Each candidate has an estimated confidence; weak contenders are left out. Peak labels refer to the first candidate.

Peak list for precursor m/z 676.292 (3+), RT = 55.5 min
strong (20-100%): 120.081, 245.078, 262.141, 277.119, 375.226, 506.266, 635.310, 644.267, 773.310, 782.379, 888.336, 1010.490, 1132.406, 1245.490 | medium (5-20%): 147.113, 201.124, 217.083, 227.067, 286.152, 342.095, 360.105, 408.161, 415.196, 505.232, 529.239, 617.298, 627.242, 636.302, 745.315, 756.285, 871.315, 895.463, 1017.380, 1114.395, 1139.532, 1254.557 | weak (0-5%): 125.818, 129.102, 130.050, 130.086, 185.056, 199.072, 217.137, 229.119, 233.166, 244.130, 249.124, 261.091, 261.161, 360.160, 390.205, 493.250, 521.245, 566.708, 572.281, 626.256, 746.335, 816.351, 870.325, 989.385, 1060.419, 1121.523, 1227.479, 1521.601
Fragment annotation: 147.113 = y1; 262.141 = y2; 375.226 = y3; 506.266 = y4; 635.310 = y5; 782.379 = y6; 895.463 = y7; 1010.490 = y8; 1139.532 = y9; 1254.557 = y10; 286.152 = b2; 415.196 = b3; 529.239 = b4; 644.267 = b5; 773.310 = b6; 888.336 = b7; 1017.380 = b8; 1132.406 = b9; 566.708 = b9^2; 1245.490 = b10; 1521.601 = b12; 129.102 = y1-H2O; 130.086 = y1-NH3; 244.130 = y2-H2O; 617.298 = y5-H2O; 1121.523 = y9-H2O; 626.256 = b5-H2O; 627.242 = b5-NH3; 756.285 = b6-NH3; 870.325 = b7-H2O; 871.315 = b7-NH3; 1114.395 = b9-H2O; 1227.479 = b10-H2O; 745.315 = a6; 989.385 = a8; 201.124 = internal DL-CO; 217.083 = internal DE-CO; 227.067 = internal DE-H2O; 229.119 = internal DL; 233.166 = internal LF-CO; 245.078 = internal DE; 249.124 = internal FE-CO; 261.091 = internal EM; 261.161 = internal LF; 277.119 = internal FE; 342.095 = internal DED-H2O; 360.105 = internal DED; 360.160 = internal MID; 390.205 = internal LFE; 408.161 = internal FEM; 505.232 = internal EDLF; 521.245 = internal LFEM; 120.081 = imm. F
Interpretation: REENDEDEDLFEMIDK, firm
PTMs: none | Chemical formula: C83H127N21O36S | Monoisotopic mass: 2025.8473 Da | Backbone bonds with an ion: 14 of 15 | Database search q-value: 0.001 | Cleavage: one end was not made by the enzyme

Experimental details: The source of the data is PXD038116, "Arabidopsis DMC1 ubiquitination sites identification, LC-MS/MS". Conditions of this sample: organism: Arabidopsis thaliana; material: recombinant DMC1 protein purified from Escherichia coli; treatment: in vitro ubiquitination assay. Protease for the digest: trypsin. Measured on Orbitrap Fusion Lumos.